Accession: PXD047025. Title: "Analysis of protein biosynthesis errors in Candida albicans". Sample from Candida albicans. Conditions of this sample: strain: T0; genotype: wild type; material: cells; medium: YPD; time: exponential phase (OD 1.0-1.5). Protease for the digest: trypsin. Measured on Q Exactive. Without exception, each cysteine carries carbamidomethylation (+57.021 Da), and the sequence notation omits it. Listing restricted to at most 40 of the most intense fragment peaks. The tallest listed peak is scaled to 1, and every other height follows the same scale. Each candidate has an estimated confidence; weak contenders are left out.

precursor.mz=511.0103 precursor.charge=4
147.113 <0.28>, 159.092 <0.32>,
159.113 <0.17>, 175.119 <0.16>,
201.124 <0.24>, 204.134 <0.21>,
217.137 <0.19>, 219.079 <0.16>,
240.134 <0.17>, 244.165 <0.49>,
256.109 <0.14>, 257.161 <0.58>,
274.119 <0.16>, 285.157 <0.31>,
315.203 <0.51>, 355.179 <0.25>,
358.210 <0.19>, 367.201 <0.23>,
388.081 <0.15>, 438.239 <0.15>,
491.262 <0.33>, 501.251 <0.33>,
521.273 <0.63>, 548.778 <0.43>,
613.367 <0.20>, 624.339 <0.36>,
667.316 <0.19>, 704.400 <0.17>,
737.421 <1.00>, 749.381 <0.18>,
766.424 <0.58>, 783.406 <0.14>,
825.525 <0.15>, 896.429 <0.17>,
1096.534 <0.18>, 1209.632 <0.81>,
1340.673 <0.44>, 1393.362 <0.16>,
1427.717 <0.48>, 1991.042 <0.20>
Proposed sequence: WSVQISMLDSQGKEHPAK
P(correct): 99%
Mods: none
Formula: C89H141N25O28S
Theoretical neutral mass: 2040.0099 Da
Mass error: +1.1 ppm
Bonds covered: 10 of 17
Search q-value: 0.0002
Source protein: TATA-binding protein-associated factor (TAF14, A0A1D8PH31)
Organism: Candida albicans
Interpreted peaks: {"y11": 1209.63, "y7": 766.42, "y3": 315.20, "y13": 1427.72, "y12": 1340.67, "y10++": 548.78, "b4": 501.25, "y9++": 491.26, "imm. W": 159.09, "y1": 147.11, "b3-H2O": 355.18, "y2-NH3": 201.12, "y10": 1096.53, "y7-NH3": 749.38, "internal-SM": 219.08, "b2": 274.12, "b2-H2O": 256.11}